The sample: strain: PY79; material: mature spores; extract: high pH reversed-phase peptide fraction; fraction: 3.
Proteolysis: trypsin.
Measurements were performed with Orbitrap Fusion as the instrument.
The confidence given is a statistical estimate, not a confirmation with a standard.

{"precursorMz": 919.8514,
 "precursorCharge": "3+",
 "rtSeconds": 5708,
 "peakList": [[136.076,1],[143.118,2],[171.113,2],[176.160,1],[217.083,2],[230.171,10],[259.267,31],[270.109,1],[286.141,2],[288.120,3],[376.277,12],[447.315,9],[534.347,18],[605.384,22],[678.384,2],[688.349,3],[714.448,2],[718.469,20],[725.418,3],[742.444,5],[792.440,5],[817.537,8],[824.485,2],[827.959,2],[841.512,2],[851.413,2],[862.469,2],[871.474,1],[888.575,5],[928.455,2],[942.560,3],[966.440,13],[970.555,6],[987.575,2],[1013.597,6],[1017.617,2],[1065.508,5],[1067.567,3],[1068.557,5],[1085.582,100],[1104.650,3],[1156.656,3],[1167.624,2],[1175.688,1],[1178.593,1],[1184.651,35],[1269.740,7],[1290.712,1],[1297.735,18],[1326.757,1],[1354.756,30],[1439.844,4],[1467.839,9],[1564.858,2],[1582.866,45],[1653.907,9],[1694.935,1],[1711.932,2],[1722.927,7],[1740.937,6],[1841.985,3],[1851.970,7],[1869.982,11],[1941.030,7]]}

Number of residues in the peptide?
22 residues.

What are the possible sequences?
(+229.16)-VRQEVEDVIGLDASEAVLASAK(+229.16)
Match confidence: firm, 99%

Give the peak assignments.
b7: 1085.582
b12: 1582.866
b8: 1184.651
b10: 1354.756
y4: 605.384
y5: 718.469
b9: 1297.735
y3: 534.347
y1: 376.277
b15: 1869.982
intact tag: 230.171
b13: 1653.907
y2: 447.315
b11: 1467.839
y6: 817.537
b14-H2O: 1722.927
b15-H2O: 1851.970
b16: 1941.030
a9: 1269.740
b6: 970.555
b14: 1740.937
y7: 888.575
b7-NH3: 1068.557
b4: 742.444
a11: 1439.844
a15: 1841.985
b7-H2O: 1067.567
y9: 1104.650
a8: 1156.656
int. ASE: 288.120
a6: 942.560
b4-NH3: 725.418
b12-H2O: 1564.858
b8-NH3: 1167.624
int. GLD: 286.141
b5: 841.512
y8: 1017.617
a4: 714.448
b5-NH3: 824.485
int. SE: 217.083
int. IG-CO: 143.118
int. IG: 171.113
y10: 1175.688
a10: 1326.757
y11: 1290.712
int. ASE-H2O: 270.109

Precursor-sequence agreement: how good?
From the calculated m/z, 919.8515, an error of -0.1 ppm follows.